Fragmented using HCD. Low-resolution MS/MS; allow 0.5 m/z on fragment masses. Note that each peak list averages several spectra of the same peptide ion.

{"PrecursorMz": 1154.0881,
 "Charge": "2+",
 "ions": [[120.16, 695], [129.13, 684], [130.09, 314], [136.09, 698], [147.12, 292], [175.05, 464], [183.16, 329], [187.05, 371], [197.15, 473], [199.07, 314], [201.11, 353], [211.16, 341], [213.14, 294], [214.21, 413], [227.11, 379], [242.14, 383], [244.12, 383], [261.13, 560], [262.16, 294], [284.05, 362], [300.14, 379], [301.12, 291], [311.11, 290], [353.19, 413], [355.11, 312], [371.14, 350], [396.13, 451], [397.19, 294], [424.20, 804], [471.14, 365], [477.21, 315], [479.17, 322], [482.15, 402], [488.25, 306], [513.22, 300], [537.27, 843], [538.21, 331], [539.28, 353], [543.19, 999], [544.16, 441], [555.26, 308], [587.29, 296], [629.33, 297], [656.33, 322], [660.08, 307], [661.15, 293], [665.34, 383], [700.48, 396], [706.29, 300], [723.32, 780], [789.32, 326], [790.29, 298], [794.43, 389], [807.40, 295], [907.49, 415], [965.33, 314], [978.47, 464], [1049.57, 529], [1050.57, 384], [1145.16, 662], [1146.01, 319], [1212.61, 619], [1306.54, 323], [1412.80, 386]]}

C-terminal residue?
K, lysine.

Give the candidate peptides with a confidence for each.
QIGNM(+15.99)YTASLYAALASVLYNK
How sure: 99%

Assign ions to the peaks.
136.09: immonium Y, 147.12: y1, 214.21: a2, 242.14: b2, 261.13: y2, 396.13: b4-NH3, 424.20: y3, 537.27: y4, 538.21: y4 isotope, 543.19: b5-NH3, 544.16: b5-NH3 isotope, 706.29: b6-NH3, 723.32: b6 or y6, 794.43: y7, 807.40: b7-NH3, 907.49: y8, 978.47: y9, 1049.57: y10, 1050.57: y10 isotope, 1145.16: prec-H2O^2, 1212.61: y11, 1412.80: y13

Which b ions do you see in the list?
b2.

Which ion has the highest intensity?
The peak at m/z 543.19 is b5-NH3: the first 5 residues (QIGNM), charge 1+ after loss of ammonia.

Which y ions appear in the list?
y1, y2, y3, y4, y7, y8, y9, y10, y11 and y13.

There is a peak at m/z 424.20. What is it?
The peak at m/z 424.20 is the ion y3, which here means the last 3 residues (YNK), charge 1+.